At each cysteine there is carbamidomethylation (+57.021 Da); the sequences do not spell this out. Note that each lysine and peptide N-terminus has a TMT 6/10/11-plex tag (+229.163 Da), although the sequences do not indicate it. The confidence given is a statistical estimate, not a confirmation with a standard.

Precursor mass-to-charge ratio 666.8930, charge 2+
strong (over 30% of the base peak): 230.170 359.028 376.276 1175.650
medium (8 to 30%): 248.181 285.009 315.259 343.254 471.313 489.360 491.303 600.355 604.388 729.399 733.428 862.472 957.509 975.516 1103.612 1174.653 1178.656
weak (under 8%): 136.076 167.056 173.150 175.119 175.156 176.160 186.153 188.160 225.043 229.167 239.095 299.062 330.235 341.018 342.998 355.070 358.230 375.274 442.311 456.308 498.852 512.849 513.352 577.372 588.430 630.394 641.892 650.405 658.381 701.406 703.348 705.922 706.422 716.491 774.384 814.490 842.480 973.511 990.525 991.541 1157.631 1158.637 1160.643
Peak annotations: y1 at 376.276; y2 at 491.303; y3 at 604.388; y4 at 733.428; y5 at 862.472; y6 at 990.525; b1 at 343.254; b2 at 471.313; b3 at 600.355; b4 at 729.399; b5 at 842.480; b6 at 957.509; y6-NH3 at 973.511; a1 at 315.259; a4 at 701.406; a5 at 814.490; prec-NH3 2+ at 658.381; whole tag at 230.170
Proposed sequence: LQEELDK [0.75] / LQEEIDK [0.15]
Observed mass: 1331.771 Da

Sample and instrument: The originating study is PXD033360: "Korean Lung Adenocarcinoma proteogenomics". Taxon: Homo sapiens. Recorded for this sample: material: lung tissue; clinical group: never-smoker lung adenocarcinoma without EGFR or ALK alteration; extract: tryptic peptides, high-pH reversed-phase fraction, global proteome; fraction: 3. Digested with trypsin. The instrument was Q Exactive, and the fragmentation method was HCD.